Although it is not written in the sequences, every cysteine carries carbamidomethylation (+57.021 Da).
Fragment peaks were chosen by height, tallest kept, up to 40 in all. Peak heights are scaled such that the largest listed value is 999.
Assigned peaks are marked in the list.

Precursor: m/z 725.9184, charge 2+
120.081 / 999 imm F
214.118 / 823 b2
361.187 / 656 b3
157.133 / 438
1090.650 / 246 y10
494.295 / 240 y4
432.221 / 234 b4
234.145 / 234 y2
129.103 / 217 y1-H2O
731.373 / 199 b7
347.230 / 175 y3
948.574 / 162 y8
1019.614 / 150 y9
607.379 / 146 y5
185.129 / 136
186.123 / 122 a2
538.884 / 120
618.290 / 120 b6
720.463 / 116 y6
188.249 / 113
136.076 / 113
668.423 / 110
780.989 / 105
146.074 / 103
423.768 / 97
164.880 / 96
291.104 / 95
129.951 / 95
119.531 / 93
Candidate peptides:
1. (+43.01)-GLFAADLLLFLSK 0.90
Modifications: carbamylation on the N-terminus
Molecular formula: C70H111N15O18
Precursor mass error: -0.6 ppm
Bonds covered: 10 of 12
Measured neutral mass: 1449.822 Da
Residues whose order the peaks leave open: G1-L2, S12-K13

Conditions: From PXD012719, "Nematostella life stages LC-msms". The sample material stems from Nematostella vectensis. Digested with trypsin. Acquisition details: instrument Q Exactive, fragmentation HCD.